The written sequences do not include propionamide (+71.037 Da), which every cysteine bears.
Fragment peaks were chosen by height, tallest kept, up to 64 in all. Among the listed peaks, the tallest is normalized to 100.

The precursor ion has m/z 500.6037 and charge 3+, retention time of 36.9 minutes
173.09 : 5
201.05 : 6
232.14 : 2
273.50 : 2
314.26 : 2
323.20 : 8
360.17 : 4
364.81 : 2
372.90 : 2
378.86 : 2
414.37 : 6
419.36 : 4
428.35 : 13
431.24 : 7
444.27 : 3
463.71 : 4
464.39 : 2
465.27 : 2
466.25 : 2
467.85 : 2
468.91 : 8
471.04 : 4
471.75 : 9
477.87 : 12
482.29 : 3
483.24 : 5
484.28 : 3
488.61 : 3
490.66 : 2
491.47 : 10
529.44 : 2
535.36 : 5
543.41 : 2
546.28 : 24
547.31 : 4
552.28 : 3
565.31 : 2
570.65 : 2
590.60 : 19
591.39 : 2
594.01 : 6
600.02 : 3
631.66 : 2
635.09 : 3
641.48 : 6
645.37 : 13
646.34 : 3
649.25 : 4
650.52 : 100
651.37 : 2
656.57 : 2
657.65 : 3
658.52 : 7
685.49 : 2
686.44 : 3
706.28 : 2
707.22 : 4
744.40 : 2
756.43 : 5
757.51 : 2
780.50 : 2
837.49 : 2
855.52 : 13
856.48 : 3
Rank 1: TVLTHGFVVDAQGR (prob. 99%)
Explained intensity: 60%
Backbone bonds with an ion: 8 of 13
Neutral mass: 1498.789 Da
Order taken from the database: T1-V2, T4-H5, G6-F7, Q12-R14
Ions assigned: a2 (173.09); b2 (201.05); b3 (314.26); y6++ (323.20); y3 (360.17); y7++ (372.90); b7++ (378.86); b8++ (428.35); y4 (431.24); b9++ (477.87); y5 (546.28); y5 iso1 (547.31); b5 (552.28); y11++ (594.01); y6 (645.37); y6 iso1 (646.34); y12++ (650.52); y7 (744.40); b7 (756.43); b7 iso1 (757.51); b8 (855.52); b8 iso1 (856.48)

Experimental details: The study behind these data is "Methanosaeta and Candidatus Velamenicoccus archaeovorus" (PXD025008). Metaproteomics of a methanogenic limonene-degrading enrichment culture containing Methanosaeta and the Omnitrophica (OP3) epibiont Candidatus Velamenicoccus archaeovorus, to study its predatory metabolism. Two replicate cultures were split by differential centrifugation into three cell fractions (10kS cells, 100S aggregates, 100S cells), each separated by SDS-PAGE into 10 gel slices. Sample details: run type: fraction series; organism: Methanosaeta and Candidatus Velamenicoccus archaeovorus (enrichment culture); material: cells; medium: methanogenic medium with limonene as carbon source; extract: 10 000 S pellet (10kS cells); fraction: gel slice 02. Enzyme used for proteolysis: trypsin. How were the spectra acquired? On LTQ Orbitrap Velos, using CID. Fragment tolerance: 0.5 m/z.